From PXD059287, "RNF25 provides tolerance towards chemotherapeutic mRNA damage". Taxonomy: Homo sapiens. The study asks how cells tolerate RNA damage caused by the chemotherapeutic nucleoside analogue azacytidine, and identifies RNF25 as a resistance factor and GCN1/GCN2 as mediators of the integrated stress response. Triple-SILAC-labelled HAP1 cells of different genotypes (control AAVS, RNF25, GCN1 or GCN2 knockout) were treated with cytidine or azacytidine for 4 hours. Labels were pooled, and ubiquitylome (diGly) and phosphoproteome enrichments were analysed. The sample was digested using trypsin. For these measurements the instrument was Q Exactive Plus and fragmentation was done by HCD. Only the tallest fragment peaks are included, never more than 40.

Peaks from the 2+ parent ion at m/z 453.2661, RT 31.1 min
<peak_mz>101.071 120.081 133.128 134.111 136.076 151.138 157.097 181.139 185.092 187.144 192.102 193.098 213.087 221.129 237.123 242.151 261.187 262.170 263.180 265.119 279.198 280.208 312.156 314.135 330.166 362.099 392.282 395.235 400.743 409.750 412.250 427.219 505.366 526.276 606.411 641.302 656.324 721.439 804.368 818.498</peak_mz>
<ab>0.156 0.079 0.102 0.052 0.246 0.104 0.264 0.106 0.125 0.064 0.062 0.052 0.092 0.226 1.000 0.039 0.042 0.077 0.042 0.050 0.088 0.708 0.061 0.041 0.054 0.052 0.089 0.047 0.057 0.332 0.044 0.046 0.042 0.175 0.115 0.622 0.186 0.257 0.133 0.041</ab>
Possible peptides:
  SPDTILQK[+4.0251], 99%
PTMs: a SILAC label on K8; Elemental formula: C39H64[2H]4N10O14; Backbone bonds with an ion: 7 of 7; Source protein: Eukaryotic translation initiation factor 2 subunit 2 (EIF2S2, P20042); Position in protein: 286-293; Precursor neutral mass: 904.518 Da; Residues whose order the peaks leave open: none
Fragment ions: imm. Q = 101.071, y1-H2O = 133.128, y1-NH3 = 134.111, y1 = 151.138, a2 = 157.097, b2 = 185.092, y2-H2O = 261.187, y2-NH3 = 262.170, y2 = 279.198, int. DTI-H2O = 312.156, int. PDT = 314.135, int. DTI = 330.166, y3 = 392.282, y7-H2O++ = 400.743, y7++ = 409.750, int. PDTI = 427.219, y4 = 505.366, y5 = 606.411, y6 = 721.439, y7 = 818.498